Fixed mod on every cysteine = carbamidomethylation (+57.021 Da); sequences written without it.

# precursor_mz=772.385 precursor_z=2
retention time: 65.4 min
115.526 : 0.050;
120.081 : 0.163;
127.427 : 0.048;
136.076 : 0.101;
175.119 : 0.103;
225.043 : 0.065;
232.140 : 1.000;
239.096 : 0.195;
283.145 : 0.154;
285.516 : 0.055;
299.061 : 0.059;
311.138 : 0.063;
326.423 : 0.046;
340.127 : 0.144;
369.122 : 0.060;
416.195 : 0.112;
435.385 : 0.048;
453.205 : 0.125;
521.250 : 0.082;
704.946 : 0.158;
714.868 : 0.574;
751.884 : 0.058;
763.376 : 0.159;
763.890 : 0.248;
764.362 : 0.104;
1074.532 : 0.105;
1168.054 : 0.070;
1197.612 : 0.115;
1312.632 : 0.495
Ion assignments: 175.119 -> y1 +R, 232.140 -> y2 +G, 714.868 -> y13++, 340.127 -> b3 +DSH, 453.205 -> b4 +L, 1197.612 -> b11, 1312.632 -> b12 +D, 1074.532 -> y10-NH3, 763.376 -> prec-H2O++, 136.076 -> imm(Y)
Proposed peptide: DSHLGSRLPAYDGR (prob. 0.90)
Elemental formula: C65H102N22O22
Intensity explained: 61%
Bonds covered: 6 of 13
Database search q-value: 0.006
Neutral mass: 1542.755 Da
Stretches of unproven order: S2-H3, G5-Y11

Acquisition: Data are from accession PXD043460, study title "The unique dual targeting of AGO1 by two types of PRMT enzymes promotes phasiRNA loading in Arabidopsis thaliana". The biological material was derived from Arabidopsis thaliana. The sample: extract: in-gel trypsin digest. Protease: trypsin. The measurements were made on Q Exactive.